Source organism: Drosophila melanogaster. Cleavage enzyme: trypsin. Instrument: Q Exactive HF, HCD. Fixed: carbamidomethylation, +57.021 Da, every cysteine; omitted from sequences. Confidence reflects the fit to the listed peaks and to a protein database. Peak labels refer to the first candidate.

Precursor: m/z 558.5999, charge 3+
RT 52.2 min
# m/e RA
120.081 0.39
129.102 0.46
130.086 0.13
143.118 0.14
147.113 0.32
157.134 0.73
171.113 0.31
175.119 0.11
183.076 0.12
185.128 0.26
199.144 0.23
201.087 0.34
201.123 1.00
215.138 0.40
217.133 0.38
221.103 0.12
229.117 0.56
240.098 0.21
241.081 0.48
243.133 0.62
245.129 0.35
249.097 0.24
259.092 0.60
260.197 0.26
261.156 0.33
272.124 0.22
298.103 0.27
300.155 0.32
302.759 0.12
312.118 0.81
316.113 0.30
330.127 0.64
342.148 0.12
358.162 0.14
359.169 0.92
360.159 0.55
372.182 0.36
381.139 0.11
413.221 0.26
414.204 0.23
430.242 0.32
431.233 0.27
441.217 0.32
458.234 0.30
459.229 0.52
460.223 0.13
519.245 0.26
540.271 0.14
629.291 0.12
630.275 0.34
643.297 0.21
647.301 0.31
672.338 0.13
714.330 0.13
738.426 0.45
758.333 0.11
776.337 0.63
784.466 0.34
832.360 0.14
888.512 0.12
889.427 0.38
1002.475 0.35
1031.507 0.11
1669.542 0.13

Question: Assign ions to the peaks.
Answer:
147.113 y1
261.156 y2
519.245 y4
647.301 y5
776.337 y6
889.427 y7
1031.507 y9
185.128 b2
643.297 b6
714.330 b7
129.102 y1-H2O
130.086 y1-NH3
372.182 y3-H2O
629.291 y5-H2O
630.275 y5-NH3
758.333 y6-H2O
157.134 a2
272.124 AEA internal
312.118 EEA-H2O internal
330.127 EEA internal

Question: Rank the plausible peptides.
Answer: ALEEAEAALEQEENK
Confidence: 99%

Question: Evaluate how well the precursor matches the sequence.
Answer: Calculated m/z 558.6003 implies an error of -0.8 ppm.

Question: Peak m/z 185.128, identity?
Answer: The ion b2 accounts for m/z 185.128: the first 2 residues (AL), charge 1+.

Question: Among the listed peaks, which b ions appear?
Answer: b2, b6 and b7.